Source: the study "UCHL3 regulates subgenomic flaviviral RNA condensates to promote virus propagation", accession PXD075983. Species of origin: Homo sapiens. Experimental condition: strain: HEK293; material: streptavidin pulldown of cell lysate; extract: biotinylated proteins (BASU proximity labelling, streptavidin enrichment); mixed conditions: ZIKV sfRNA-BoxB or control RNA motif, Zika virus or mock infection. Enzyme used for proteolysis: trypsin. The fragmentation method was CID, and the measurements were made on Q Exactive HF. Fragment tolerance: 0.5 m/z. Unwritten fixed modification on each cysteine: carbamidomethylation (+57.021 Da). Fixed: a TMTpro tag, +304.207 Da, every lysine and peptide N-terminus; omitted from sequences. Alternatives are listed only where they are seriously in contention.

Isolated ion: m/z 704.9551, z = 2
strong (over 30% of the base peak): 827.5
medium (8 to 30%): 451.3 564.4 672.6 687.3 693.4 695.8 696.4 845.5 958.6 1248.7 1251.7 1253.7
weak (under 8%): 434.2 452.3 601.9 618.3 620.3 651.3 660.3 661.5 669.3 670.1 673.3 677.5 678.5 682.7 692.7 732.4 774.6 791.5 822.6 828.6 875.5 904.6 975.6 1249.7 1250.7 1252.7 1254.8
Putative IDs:
1. EALNILK, 90%
Molecular formula: C52[13C]14H115N11[15N]4O17; Cleavages seen: 6 of 6; Observed mass: 1407.896 Da; Order not fixed by the main ion series: none
Fragment assignments: y1 (451.3), y2 (564.4), y3 (677.5), y4 (791.5), y5 (904.6), y6 (975.6), b1 (434.2), b3 (618.3), b4 (732.4), b5 (845.5), b6 (958.6), y4-NH3 (774.6), b5-H2O (827.5), parent-H2O++ (695.8), y1 isotope (452.3), b5-H2O isotope (828.6)